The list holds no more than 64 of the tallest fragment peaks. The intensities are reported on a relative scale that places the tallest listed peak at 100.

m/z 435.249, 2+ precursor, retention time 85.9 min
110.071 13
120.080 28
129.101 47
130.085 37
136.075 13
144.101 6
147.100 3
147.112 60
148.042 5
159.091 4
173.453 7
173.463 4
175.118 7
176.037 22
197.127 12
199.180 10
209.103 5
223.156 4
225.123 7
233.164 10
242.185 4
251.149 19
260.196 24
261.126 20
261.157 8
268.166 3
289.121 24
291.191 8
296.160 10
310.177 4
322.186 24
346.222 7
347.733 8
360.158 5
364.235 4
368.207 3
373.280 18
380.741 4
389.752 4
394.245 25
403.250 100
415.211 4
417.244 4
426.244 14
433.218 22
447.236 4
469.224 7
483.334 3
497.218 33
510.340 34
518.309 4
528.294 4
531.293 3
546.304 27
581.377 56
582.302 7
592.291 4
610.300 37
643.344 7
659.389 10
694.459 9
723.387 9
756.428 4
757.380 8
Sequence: [+27.9949]-M[+15.9949]LAHLLK (prob. 0.90)
Theoretical neutral mass: 868.4841 Da
Explained intensity: 78%
Bonds covered: 6 of 6
Residues whose order the peaks leave open: none
Fragment matches: 110.071 = immonium H, 129.101 = y1-H2O, 130.085 = y1-NH3, 147.112 = y1, 148.042 = a1, 176.037 = b1, 209.103 = internal AH, 223.156 = internal HL-CO, 225.123 = b2-CH4SO, 242.185 = y2-H2O, 251.149 = internal HL, 260.196 = y2, 261.126 = a2, 289.121 = b2, 291.191 = y5 2+, 296.160 = b3-CH4SO, 322.186 = internal LAH, 347.733 = y6 2+, 360.158 = b3, 364.235 = internal HLL, 373.280 = y3, 403.250 = precursor-CH4SO 2+, 426.244 = precursor-H2O 2+, 433.218 = b4-CH4SO, 469.224 = a4, 497.218 = b4, 510.340 = y4, 546.304 = b5-CH4SO, 581.377 = y5, 582.302 = a5, 592.291 = b5-H2O, 610.300 = b5, 659.389 = b6-CH4SO, 694.459 = y6, 723.387 = b6

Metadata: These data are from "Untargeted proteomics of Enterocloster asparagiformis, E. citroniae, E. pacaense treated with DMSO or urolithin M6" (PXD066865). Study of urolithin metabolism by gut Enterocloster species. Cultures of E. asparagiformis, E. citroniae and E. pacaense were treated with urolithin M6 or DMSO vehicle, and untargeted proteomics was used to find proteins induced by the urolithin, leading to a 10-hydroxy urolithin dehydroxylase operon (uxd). Sample conditions: material: cell lysate; treatment: vehicle (DMSO); time: 4 h. Proteins were subjected to digestion with trypsin. The experiment used Orbitrap Fusion as its mass spectrometer.